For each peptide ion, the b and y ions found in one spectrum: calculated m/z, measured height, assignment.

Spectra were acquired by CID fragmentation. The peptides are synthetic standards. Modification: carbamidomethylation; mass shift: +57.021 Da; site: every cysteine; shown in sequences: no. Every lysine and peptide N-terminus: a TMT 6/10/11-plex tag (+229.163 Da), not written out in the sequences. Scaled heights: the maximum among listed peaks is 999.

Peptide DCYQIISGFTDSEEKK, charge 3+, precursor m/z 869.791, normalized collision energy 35
539.829 (999) <y5++>
796.350 (539) <b4+>
909.434 (500) <b5+>
1022.518 (350) <b6+>
793.427 (320) <y10++>
1529.714 (300) <b11+>
749.911 (280) <y9++>
1132.088 (250) <y15++>
849.969 (240) <y11++>
906.511 (220) <y12++>
1116.548 (190) <b15++>
367.270 (170) <y2++>
431.792 (170) <y3++>
1078.651 (160) <y5+>
668.291 (140) <b3+>
1109.550 (140) <b7+>
505.228 (130) <b2+>
721.401 (120) <y8++>
1052.072 (120) <y14++>
1193.678 (120) <y6+>
345.197 (110) <b1+>
376.276 (110) <y1+>
733.534 (110) <y2+>
1585.847 (110) <y10+>
1294.725 (100) <y7+>
647.866 (90) <y7++>
970.541 (90) <y13++>
597.343 (80) <y6++>
991.619 (60) <y4+>
1166.571 (60) <b8+>
1313.640 (60) <b9+>
1498.815 (60) <y9+>
862.576 (30) <y3+>
1414.687 (30) <b10+>
1441.794 (30) <y8+>
1698.931 (30) <y11+>
1745.789 (30) <b13+>
1874.832 (30) <b14+>
496.313 (20) <y4++>

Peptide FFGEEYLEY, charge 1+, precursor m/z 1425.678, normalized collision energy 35
1244.604 (999) <b8+>
1115.561 (599) <b7+>
1002.477 (549) <b6+>
839.414 (390) <b5+>
710.371 (170) <b4+>
524.307 (50) <b2+>
581.328 (40) <b3+>
1049.446 (10) <y8+>

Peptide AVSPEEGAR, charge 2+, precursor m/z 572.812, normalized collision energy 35
713.403 (999) <b5+>
432.220 (859) <y4+>
842.446 (839) <b6+>
303.178 (529) <y3+>
487.308 (470) <b3+>
400.276 (440) <b2+>
844.416 (430) <y8+>
745.348 (420) <y7+>
301.207 (390) <b1+>
970.504 (380) <b8+>
658.315 (280) <y6+>
899.467 (210) <b7+>
175.119 (150) <y1+>
373.177 (50) <y7++>
561.263 (50) <y5+>
246.156 (20) <y2+>
329.661 (10) <y6++>
422.712 (10) <y8++>
584.361 (10) <b4+>